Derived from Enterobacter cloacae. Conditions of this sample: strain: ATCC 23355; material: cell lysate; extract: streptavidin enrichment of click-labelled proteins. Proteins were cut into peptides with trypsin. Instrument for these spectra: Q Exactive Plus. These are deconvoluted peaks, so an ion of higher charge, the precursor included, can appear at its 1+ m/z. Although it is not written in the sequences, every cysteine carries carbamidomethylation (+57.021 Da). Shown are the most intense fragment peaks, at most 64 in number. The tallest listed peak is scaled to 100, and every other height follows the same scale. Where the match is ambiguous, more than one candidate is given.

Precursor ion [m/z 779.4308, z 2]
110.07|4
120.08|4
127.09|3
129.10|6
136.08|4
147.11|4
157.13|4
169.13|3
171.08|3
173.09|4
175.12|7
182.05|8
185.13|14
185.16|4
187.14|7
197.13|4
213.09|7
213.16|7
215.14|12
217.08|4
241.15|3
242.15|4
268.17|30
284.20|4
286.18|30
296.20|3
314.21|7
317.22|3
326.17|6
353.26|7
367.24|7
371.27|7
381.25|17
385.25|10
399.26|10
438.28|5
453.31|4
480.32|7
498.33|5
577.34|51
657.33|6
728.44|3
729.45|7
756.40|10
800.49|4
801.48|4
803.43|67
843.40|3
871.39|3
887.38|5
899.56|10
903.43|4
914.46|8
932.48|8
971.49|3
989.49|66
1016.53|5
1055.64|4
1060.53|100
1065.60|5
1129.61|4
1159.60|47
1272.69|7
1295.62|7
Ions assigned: y1 147.11, y3 317.22, y5 577.34, y7 803.43, y8 932.48, y9 989.49, y10 1060.53, y11 1159.60, y12 1272.69, b2 185.13, b3 286.18, b4 399.26, b5 498.33, y1-H2O 129.10, y8-H2O 914.46, y9-H2O 971.49, b3-H2O 268.17, b4-H2O 381.25, b5-H2O 480.32, a2 157.13, a4 371.27, internal AT 173.09, internal LV-CO 185.16, internal TL-CO 187.14, internal TL-H2O 197.13, internal LV 213.16, internal TL 215.14, internal LVA 284.20, internal TLV-H2O 296.20, internal TLV 314.21, internal ATLV 385.25, internal PEPYGL 657.33, immonium Y 136.08
Proposed sequence: LATLVAGEPEPYGLK (firm)
Modified residues: none
Elemental formula: C72H116N16O22
Mass error: +1.3 ppm
Backbone bonds with an ion: 10 of 14
Precursor neutral mass: 1556.847 Da
Residues whose order the peaks leave open: L1-A2, P9-E10, P11-Y12, G13-L14